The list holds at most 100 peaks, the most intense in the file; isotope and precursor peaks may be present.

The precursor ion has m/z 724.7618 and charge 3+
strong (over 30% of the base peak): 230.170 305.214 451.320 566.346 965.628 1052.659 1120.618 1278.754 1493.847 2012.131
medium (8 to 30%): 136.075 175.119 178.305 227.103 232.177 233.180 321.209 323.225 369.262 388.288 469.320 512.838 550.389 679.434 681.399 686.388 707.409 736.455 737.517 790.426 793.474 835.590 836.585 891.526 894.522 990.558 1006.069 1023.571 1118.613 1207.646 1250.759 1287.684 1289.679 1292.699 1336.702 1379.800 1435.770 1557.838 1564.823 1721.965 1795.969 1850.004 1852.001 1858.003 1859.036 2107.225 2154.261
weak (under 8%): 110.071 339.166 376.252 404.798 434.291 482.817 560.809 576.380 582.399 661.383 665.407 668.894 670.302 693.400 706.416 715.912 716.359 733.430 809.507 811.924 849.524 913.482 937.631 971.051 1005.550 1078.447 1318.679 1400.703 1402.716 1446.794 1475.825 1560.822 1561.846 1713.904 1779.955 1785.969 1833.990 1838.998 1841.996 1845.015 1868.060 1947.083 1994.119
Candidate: [TMTpro]-K[TMTpro]VESPETNIDK[TMTpro]
P(correct): 99%
Monoisotopic mass: 2171.2619 Da
Precursor mass error: +0.8 ppm
Cleavages seen: 10 of 10
From protein: Zinc finger CCCH domain-containing protein 11A (Zc3h11a, Q6NZF1)
Protein positions: 309-319
Protein's organism: Mus musculus
Measured neutral mass: 2171.264 Da
Stretches of unproven order: none
Peak labels: 227.10 internal-PE, 305.21 intact tag, 369.26 b1++, 434.29 y1-NH3, 451.32 y1, 560.81 y7++, 566.35 y2, 670.30 internal-PETNID, 679.43 y3, 681.40 b7-H2O++, 737.52 b1, 793.47 y4, 836.59 b2, 894.52 y5, 937.63 a3, 965.63 b3, 1005.55 y6-H2O, 1023.57 y6, 1052.66 b4, 1120.62 y7, 1207.65 y8, 1250.76 a6, 1278.75 b6, 1318.68 y9-H2O, 1336.70 y9, 1379.80 b7, 1435.77 y10, 1475.83 b8-H2O, 1493.85 b8, 1721.97 b10

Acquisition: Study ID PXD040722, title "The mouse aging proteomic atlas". This sample is of Mus musculus origin. Conditions of this sample: strain: C57BL/6J; genotype: wild type; mixed in run: ages 6, 15, 24 and 30 months. Peptides were produced with trypsin as the protease. Instrument = Orbitrap Fusion Lumos.